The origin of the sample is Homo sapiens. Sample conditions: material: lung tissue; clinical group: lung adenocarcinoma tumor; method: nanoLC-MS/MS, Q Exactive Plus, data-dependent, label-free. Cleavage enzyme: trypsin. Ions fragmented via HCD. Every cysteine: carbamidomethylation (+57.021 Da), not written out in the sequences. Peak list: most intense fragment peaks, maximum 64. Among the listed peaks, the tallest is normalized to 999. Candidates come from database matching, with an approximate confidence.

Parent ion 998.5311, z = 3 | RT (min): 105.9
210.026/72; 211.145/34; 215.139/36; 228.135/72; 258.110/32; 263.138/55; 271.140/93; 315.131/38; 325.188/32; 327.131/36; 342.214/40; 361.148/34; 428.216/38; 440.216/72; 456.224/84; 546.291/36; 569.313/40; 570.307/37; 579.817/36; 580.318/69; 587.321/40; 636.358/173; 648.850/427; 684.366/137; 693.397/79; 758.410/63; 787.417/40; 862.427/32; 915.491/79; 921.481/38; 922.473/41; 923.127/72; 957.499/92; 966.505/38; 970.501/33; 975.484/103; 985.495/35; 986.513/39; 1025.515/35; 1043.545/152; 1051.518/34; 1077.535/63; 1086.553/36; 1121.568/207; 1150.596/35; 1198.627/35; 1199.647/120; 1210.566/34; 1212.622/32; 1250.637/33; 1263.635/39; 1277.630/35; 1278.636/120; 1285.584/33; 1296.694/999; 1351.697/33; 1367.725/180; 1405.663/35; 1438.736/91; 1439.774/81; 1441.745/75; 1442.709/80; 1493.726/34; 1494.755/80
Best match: SWSLLEQLGLAGADLAAPGVQQQLELER via the M+1 peak
ID confidence: 90%
Elemental formula: C132H214N36O43
Bond coverage: 12 of 27
Measured neutral mass: 2992.571 Da (M+1 peak)
Fragment assignments:
210.026/72 = ?; 211.145/34 = ?; 215.139/36 = ?; 228.135/72 = int. VQ; 258.110/32 = int. EQ; 263.138/55 = ?; 271.140/93 = ?; 315.131/38 = int. AGAD; 325.188/32 = int. APGV; 327.131/36 = ?; 342.214/40 = ?; 361.148/34 = b3; 428.216/38 = int. EQLG; 440.216/72 = ?; 456.224/84 = b4-H2O; 546.291/36 = y4; 569.313/40 = b5-H2O; 570.307/37 = ?; 579.817/36 = ?; 580.318/69 = ?; 587.321/40 = b5; 636.358/173 = ?; 648.850/427 = y11 2+; 684.366/137 = y12 2+; 693.397/79 = ?; 758.410/63 = ?; 787.417/40 = y6; 862.427/32 = ?; 915.491/79 = y7; 921.481/38 = ?; 922.473/41 = ?; 923.127/72 = ?; 957.499/92 = b8; 966.505/38 = ?; 970.501/33 = ?; 975.484/103 = ?; 985.495/35 = ?; 986.513/39 = ?; 1025.515/35 = ?; 1043.545/152 = y8; 1051.518/34 = ?; 1077.535/63 = ?; 1086.553/36 = ?; 1121.568/207 = ?; 1150.596/35 = ?; 1198.627/35 = b11; 1199.647/120 = y10; 1210.566/34 = ?; 1212.622/32 = ?; 1250.637/33 = ?; 1263.635/39 = ?; 1277.630/35 = ?; 1278.636/120 = ?; 1285.584/33 = ?; 1296.694/999 = y11; 1351.697/33 = y26-NH3 2+; 1367.725/180 = y12; 1405.663/35 = ?; 1438.736/91 = ?; 1439.774/81 = ?; 1441.745/75 = b14; 1442.709/80 = ?; 1493.726/34 = ?; 1494.755/80 = ?